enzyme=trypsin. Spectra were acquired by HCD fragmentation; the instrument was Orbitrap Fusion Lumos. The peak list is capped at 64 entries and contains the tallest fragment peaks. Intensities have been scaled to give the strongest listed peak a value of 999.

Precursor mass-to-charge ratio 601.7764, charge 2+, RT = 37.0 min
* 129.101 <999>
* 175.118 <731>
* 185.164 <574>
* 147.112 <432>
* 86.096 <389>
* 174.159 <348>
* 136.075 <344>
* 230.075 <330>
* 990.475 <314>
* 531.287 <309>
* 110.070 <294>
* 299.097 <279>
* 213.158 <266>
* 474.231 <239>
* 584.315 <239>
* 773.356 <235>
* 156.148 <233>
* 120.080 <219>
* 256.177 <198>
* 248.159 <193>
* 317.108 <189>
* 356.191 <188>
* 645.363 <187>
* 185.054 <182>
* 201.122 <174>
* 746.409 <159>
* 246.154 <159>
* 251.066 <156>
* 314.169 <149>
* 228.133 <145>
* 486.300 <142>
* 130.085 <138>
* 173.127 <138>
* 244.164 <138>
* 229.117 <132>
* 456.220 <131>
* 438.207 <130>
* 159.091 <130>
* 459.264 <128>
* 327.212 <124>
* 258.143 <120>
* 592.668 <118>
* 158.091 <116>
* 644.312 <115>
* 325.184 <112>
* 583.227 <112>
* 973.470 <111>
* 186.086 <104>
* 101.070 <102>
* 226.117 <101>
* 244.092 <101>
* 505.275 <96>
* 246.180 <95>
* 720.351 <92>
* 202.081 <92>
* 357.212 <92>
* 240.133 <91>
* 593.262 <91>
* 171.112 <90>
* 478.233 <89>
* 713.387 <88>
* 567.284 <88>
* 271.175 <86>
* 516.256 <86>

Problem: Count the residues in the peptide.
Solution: The peptide is 10 residues long.

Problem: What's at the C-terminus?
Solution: Lysine, written K.

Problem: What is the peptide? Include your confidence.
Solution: DNSLEQHMTK
ID confidence: near certain, 99%
Alternatives: none close

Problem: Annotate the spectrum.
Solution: 86.096 -> immonium L/I, 101.070 -> immonium Q, 110.070 -> immonium H, 129.101 -> y1-18, 130.085 -> y1-17, 147.112 -> y1, 202.081 -> a2, 230.075 -> b2, 248.159 -> y2, 299.097 -> b3-18, 317.108 -> b3, 478.233 -> y8-18^2, 516.256 -> y4, 593.262 -> precursor-17^2, 644.312 -> y5, 773.356 -> y6, 973.470 -> y8

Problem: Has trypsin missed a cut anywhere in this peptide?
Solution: Zero missed sites.